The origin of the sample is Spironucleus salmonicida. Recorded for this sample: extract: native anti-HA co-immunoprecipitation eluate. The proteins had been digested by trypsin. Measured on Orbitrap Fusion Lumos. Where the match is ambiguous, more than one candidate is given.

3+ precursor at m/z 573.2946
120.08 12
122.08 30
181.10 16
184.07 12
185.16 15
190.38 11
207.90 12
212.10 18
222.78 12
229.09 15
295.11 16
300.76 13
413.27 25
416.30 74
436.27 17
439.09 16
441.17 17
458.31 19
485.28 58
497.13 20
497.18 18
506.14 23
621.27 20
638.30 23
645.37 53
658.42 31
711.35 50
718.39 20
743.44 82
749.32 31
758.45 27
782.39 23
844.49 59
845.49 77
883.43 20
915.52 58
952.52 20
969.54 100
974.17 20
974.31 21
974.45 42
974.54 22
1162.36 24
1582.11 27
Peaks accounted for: 416.30: y3, 645.37: y5, 758.45: y6, 969.54: y8, 485.28: y8++, 621.27: b6, 749.32: b7, 952.52: y8-NH3, 181.10: b2-CH4SO, 120.08: imm(F)
Shortlist: {"M[Oxidation]PTFGAQPNINDIRK": "90%"}
Modified residues: oxidation on M1
Precursor mass error: +0.1 ppm